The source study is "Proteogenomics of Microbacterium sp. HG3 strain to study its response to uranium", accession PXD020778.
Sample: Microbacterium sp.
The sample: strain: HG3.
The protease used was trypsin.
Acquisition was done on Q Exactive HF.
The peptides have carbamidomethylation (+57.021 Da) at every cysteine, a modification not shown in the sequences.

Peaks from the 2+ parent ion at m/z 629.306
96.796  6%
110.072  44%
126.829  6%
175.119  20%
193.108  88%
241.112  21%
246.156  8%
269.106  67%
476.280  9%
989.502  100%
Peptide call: HMPFGPDSLTR
P(correct): 90%
Mods: none; Elemental formula: C55H84N16O16S; Theoretical neutral mass: 1256.5972 Da; Bonds covered: 3 of 10; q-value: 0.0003; Observed mass: 1256.597 Da; Residues whose order the peaks leave open: H1-M2, P3-D7, S8-T10
Interpreted peaks: y1 (175.119) | y4 (476.280) | y9 (989.502) | b2 (269.106) | a2 (241.112) | immonium H (110.072)